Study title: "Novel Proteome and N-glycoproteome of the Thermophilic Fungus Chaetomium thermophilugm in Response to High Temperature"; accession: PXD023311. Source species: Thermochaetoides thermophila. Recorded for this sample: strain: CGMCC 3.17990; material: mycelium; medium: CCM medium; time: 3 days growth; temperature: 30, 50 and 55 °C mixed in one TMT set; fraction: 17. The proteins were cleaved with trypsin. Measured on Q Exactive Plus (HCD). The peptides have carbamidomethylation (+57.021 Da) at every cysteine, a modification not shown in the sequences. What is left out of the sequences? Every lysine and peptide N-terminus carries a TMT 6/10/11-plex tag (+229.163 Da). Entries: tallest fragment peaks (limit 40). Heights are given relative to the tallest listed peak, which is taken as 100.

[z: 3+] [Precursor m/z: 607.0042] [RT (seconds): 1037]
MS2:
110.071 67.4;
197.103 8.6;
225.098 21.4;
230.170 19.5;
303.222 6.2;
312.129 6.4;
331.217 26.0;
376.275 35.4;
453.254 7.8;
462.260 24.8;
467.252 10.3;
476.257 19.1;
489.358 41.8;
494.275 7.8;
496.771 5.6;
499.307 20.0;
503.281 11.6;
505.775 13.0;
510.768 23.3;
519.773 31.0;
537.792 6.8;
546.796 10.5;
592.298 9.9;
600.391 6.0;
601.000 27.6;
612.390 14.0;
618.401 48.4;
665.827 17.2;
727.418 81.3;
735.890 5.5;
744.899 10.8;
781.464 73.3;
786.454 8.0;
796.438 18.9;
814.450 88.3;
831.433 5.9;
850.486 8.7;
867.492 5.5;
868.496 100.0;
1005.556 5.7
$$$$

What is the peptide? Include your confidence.
1. TPAIDSHSYELK, very strong

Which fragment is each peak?
- y5, 868.496
- b6, 814.450
- b5, 727.418
- y4, 781.464
- H immonium, 110.071
- y3, 618.401
- y2, 489.358
- y1, 376.275
- b8++, 519.773
- prec-H2O+++, 601.000
- b1, 331.217
- b8-H2O++, 510.768
- internal SH, 225.098
- b3, 499.307
- tag ion, 230.170
- b7++, 476.257
- b6-H2O, 796.438
- b10++, 665.827
- b4, 612.390
- y6++, 503.281
- y11++, 744.899
- y7++, 546.796
- b7-H2O++, 467.252
- b9-H2O++, 592.298
- y5-H2O, 850.486
- internal SH-CO, 197.103
- a6, 786.454
- y6-H2O++, 494.275
- y7-H2O++, 537.792
- internal SHS, 312.129
- a1, 303.222
- y3-H2O, 600.391
- y6, 1005.556
- y11-H2O++, 735.890

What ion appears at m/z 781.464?
You are looking at y4 at m/z 781.464, which corresponds to the last 4 residues (YELK), charge 1+.